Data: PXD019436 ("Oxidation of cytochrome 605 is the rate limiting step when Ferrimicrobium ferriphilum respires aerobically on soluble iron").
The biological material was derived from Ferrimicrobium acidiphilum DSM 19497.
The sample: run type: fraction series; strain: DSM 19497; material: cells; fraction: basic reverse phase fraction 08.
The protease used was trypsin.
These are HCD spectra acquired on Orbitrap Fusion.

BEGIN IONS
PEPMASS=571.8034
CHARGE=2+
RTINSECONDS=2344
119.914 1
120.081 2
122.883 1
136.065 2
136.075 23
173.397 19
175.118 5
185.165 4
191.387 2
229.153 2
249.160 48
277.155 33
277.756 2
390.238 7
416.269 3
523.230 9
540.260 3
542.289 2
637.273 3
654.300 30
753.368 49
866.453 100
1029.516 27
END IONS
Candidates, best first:
- IYLVNW[+31.9898]FR, 90%
Modified residues: dioxidation on W6; Elemental formula: C56H79N13O13; Theoretical neutral mass: 1141.5920 Da; Mass error: +0.2 ppm; Share of listed intensity explained: 90%; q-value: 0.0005; Protein's organism: Ferrimicrobium acidiphilum; Observed mass: 1141.592 Da; Order taken from the database: W6-F7
Matched peaks:
175.12 → y_1
540.26 → y_3
654.30 → y_4
753.37 → y_5
866.45 → y_6
1029.52 → y_7
277.16 → b_2
390.24 → b_3
523.23 → y_3-17
637.27 → y_4-17
249.16 → a_2
120.08 → immonium F
136.08 → immonium Y